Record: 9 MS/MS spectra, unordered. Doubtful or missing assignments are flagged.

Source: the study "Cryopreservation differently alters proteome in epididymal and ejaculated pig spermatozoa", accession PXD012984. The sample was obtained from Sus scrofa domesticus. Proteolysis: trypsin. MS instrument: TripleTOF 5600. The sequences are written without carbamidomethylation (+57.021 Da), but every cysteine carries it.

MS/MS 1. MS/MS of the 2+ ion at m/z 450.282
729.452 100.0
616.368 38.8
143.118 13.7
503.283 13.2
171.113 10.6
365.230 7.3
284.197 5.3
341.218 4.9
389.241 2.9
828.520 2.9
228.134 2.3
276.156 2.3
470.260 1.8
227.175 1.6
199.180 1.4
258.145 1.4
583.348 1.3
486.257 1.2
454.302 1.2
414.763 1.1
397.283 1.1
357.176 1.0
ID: AVLQDIIK
Assignment confidence: likely, 65%
Could also be: LGLLKENL - unlikely, 15%; another sequence or form - unlikely, 20%
Annotated peaks, taking the likeliest candidate: {"y5": 616.368, "y6": 729.452, "y6++": 365.230, "y7": 828.520, "y7++": 414.763, "b2": 171.113, "b3": 284.197, "a2": 143.118, "internal II-CO": 199.180, "internal II": 227.175, "internal VLQ": 341.218, "internal LQD": 357.176, "internal LQDI": 470.260}

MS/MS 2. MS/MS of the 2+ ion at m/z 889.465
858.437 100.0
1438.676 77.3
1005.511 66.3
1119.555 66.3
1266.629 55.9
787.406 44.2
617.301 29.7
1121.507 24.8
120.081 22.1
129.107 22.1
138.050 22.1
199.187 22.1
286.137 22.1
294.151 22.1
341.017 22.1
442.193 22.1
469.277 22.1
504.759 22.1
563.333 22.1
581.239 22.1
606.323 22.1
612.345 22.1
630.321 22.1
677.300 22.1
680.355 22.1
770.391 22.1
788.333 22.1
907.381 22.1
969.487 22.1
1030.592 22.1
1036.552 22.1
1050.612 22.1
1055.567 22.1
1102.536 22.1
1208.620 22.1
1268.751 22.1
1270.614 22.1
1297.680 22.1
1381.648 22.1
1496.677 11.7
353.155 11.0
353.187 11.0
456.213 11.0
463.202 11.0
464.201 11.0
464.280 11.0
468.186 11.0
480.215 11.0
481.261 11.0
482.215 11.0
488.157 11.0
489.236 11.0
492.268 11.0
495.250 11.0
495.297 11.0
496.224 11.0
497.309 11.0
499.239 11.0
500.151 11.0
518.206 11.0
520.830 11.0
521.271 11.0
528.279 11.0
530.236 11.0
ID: no reliable match

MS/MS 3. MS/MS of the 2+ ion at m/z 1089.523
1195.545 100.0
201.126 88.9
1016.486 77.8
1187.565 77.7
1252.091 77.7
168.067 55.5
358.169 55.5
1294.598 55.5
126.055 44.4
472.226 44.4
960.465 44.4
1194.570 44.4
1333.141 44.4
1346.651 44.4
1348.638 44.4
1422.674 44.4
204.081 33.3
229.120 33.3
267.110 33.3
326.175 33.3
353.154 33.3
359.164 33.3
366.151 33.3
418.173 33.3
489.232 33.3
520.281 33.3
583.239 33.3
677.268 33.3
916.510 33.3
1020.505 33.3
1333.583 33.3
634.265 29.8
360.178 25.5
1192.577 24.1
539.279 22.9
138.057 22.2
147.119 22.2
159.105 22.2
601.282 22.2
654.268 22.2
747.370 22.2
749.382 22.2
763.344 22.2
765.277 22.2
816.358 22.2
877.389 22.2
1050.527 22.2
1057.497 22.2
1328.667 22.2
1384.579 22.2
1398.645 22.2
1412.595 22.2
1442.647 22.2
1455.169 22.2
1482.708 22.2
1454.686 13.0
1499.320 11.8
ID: unknown

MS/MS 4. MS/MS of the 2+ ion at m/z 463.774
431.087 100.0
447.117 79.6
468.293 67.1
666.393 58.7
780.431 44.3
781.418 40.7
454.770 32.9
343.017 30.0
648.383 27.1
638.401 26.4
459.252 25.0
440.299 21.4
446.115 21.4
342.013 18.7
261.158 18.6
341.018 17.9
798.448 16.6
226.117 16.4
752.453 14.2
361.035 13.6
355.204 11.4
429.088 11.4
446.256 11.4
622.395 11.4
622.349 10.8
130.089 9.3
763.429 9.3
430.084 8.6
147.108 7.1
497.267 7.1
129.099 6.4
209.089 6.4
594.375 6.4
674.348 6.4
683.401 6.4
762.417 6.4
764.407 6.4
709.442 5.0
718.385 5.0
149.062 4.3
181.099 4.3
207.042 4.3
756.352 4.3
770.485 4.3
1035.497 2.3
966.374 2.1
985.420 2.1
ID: RPTLPTNK
Assignment confidence: possible, 50%
Could also be: another sequence or form - possible, 50%
Annotated peaks: {"y2": 261.158, "y4": 459.252, "b3": 355.204, "b4": 468.293, "b6": 666.393, "b7": 780.431, "b6-H2O": 648.383, "b7-H2O": 762.417, "a4": 440.299, "a6": 638.401, "prec-H2O++": 454.770}

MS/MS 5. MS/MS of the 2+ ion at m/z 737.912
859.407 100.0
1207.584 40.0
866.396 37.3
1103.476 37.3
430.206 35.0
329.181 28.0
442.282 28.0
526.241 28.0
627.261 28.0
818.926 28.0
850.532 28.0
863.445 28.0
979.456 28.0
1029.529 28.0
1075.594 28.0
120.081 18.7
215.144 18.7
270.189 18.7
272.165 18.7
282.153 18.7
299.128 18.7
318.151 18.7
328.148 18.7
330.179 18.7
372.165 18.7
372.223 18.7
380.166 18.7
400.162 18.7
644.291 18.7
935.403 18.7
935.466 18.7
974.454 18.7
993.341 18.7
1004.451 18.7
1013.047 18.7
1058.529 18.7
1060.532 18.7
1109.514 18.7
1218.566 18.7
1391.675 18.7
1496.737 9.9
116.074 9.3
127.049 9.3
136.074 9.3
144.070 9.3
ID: unidentified

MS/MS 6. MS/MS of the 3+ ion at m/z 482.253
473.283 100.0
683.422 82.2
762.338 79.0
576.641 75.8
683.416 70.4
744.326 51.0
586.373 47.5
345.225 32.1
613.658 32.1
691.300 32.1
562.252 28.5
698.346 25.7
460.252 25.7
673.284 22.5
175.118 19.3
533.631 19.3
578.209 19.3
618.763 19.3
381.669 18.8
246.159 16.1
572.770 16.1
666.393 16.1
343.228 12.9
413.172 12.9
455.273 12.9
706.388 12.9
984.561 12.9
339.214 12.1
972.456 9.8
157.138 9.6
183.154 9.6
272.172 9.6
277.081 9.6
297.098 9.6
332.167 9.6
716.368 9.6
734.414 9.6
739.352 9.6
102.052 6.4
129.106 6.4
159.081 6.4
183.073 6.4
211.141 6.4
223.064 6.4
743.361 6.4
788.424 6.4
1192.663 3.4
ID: ALM(+15.99)ETEAPLQVAR
Assignment confidence: confident, 99%
Mods: oxidation on M3
Share of listed intensity explained: 53%
Annotated peaks: {"y1": 175.118, "y2": 246.159, "y3": 345.225, "y4": 473.283, "y5": 586.373, "y6": 683.422, "y9": 984.561, "b3": 332.167, "b5": 562.252, "b6": 691.300, "b7": 762.338, "b9": 972.456, "y4-H2O": 455.273, "y6-NH3": 666.393, "b6-H2O": 673.284, "b7-H2O": 744.326}

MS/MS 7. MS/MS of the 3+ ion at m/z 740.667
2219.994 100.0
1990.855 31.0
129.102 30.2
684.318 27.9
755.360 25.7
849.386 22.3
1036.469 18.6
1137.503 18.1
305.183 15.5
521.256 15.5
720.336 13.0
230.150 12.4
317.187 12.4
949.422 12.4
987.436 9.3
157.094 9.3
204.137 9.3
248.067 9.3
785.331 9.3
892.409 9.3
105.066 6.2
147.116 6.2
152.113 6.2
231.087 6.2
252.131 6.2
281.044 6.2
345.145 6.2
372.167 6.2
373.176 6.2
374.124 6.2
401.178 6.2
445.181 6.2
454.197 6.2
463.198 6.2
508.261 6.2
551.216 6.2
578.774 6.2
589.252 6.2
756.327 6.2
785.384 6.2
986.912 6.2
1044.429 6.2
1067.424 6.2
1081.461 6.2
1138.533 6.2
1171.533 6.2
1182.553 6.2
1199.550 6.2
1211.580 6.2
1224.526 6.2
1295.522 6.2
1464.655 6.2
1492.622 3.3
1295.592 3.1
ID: TKSCSGVEFSTSGHAYTDTGK
Assignment confidence: confident, 99%
Mods: only the fixed ones
Share of listed intensity explained: 66%
Annotated peaks: {"y2": 204.137, "y3": 305.183, "y5": 521.256, "y6": 684.318, "y7": 755.360, "y8": 892.409, "y9": 949.422, "y10": 1036.469, "y11": 1137.503, "y12": 1224.526, "y19": 1990.855, "b2": 230.150, "b3": 317.187, "b7": 720.336, "b8": 849.386, "y1-H2O": 129.102, "y5-H2O++": 252.131, "y19-H2O++": 986.912, "prec": 2219.994, "internal HAY": 372.167, "internal KSCS": 463.198}

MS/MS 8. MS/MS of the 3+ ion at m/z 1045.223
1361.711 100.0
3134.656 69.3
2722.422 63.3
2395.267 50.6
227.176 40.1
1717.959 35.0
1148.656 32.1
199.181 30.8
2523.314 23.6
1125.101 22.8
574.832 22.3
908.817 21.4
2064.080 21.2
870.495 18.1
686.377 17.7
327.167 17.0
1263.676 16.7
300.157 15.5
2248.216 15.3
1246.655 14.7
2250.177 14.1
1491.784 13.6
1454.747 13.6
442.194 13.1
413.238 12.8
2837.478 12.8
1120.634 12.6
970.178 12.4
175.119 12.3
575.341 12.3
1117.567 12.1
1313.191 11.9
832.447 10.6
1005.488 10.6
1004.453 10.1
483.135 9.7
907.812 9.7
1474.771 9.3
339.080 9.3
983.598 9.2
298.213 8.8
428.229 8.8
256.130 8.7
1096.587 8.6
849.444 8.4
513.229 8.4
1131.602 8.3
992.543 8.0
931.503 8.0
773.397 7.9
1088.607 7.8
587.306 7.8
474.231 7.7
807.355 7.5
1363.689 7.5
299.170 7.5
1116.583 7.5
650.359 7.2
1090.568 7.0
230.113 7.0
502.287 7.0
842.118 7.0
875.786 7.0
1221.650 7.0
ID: LLADPTGAFGKETDLLLDDSLVSLFGNRR
Assignment confidence: probable, 90%
Mods: none
Share of listed intensity explained: 39%
Organism: Sus scrofa
Annotated peaks: {"y1": 175.119, "y4": 502.287, "y10": 1148.656, "y10++": 574.832, "y11": 1263.676, "y13": 1491.784, "y15": 1717.959, "y20": 2248.216, "y21": 2395.267, "y23": 2523.314, "b2": 227.176, "b3": 298.213, "b4": 413.238, "y7-NH3": 832.447, "y8-NH3": 931.503, "y11-NH3": 1246.655, "y13-NH3": 1474.771, "b7-H2O": 650.359, "a2": 199.181, "internal TGA": 230.113, "internal PTG": 256.130, "internal LAD": 300.157, "internal PTGA": 327.167}

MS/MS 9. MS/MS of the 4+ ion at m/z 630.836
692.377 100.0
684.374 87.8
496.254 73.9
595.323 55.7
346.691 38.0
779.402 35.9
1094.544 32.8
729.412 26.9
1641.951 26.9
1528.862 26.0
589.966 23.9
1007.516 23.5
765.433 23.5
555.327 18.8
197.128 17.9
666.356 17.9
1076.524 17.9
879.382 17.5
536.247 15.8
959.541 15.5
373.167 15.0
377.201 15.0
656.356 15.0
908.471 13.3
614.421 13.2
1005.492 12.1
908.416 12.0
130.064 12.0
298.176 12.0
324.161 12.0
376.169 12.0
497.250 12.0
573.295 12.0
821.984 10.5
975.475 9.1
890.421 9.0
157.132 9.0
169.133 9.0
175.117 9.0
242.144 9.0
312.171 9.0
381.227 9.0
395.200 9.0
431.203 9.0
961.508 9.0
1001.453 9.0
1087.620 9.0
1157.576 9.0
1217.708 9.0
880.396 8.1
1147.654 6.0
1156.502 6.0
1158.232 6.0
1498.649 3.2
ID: DKEYQSQIALQEKESEIQLLK
Assignment confidence: probable, 90%
Mods: none
Share of listed intensity explained: 16%
Organism: Sus scrofa
Annotated peaks: {"y5": 614.421, "y8": 959.541, "y9": 1087.620, "y12++": 729.412, "y13": 1528.862, "y14": 1641.951, "b3": 373.167, "b6++": 376.169, "b7": 879.382}